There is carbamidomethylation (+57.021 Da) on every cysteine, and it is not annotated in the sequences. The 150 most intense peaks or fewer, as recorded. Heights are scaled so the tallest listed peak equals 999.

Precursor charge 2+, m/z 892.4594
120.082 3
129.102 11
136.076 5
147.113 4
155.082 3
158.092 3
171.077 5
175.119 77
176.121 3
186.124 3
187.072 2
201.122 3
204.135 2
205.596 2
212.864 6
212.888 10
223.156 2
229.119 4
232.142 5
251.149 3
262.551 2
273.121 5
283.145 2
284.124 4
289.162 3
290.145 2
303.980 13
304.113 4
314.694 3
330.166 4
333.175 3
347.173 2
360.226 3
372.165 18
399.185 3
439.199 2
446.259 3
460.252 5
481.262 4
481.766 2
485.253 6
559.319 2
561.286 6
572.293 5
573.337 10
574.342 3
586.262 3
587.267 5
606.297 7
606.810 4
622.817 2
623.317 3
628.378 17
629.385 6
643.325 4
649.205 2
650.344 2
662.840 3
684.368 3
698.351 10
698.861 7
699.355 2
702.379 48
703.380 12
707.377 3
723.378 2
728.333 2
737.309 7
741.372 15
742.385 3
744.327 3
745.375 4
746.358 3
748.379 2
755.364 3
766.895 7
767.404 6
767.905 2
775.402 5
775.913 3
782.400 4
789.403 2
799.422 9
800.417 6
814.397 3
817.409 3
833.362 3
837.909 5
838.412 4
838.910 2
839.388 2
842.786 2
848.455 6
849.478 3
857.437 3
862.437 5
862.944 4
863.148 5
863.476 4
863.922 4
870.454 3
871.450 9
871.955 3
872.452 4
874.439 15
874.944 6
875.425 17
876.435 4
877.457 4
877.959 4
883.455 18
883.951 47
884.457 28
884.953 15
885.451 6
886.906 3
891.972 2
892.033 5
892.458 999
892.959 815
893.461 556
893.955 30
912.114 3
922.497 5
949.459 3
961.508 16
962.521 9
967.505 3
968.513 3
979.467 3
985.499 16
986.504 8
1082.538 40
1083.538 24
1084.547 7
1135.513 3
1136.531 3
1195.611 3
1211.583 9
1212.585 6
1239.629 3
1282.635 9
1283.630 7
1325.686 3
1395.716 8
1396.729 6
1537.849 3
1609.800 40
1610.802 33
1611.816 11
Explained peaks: 175.119 [y1], 290.145 [y2], 460.252 [y4], 573.337 [y5], 702.379 [y6], 817.409 [y7], 985.499 [y9], 606.810 [y11^2], 650.344 [y12^2], 775.402 [y14^2], 372.165 [b3], 485.253 [b4], 572.293 [b5], 643.325 [b6], 799.422 [b7], 967.505 [b9], 1082.538 [b10], 1211.583 [b11], 606.297 [b11^2], 662.840 [b12^2], 1395.716 [b13], 698.351 [b13^2], 1609.800 [b15], 158.092 [y1-NH3], 273.121 [y2-NH3], 684.368 [y6-H2O], 1195.611 [y11-NH3], 1282.635 [y12-NH3], 766.895 [y14-NH3^2], 782.400 [b7-NH3], 883.455 [precursor-H2O^2], 883.951 [precursor-NH3^2], 892.458 [precursor^2], 187.072 [internal-AD], 201.122 [internal-LS], 223.156 [internal-HL-CO], 251.149 [internal-HL], 284.124 [internal-PAD], 136.076 [imm Y], 176.121 [y1 iso1], 574.342 [y5 iso1], 703.380 [y6 iso1], 884.457 [precursor-NH3^2 iso1], 884.953 [precursor-NH3^2 iso2], 885.451 [precursor-NH3^2 iso3], 892.959 [precursor^2 iso1], 893.461 [precursor^2 iso2], 893.955 [precursor^2 iso3], 968.513 [b9 iso1], 986.504 [y9 iso1], 1083.538 [b10 iso1], 1084.547 [b10 iso2], 1212.585 [b11 iso1], 1283.630 [y12-NH3 iso1], 1396.729 [b13 iso1], 1610.802 [b15 iso1], 1611.816 [b15 iso2]
Proposed peptide: YAHLSARPADEIAVDR
How sure: 0.99
Mods: none | Mass error: +1.7 ppm | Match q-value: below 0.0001 | Protein match: Fascin (FSCN1, Q16658) | Protein's organism: Homo sapiens | Stretches of unproven order: Y1-A2, P8-A9

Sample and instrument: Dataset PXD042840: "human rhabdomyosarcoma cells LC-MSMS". Source species: Homo sapiens. Conditions of this sample: strain: RD cell line; EV-A71 strain H; material: cells; medium: DMEM with 2% FBS; treatment: EV-A71 infection + vehicle (PBS); dose: MOI 0.01; time: 24 h. Digestion was done with trypsin. Tandem mass spectra were obtained on Q Exactive HF by means of HCD fragmentation.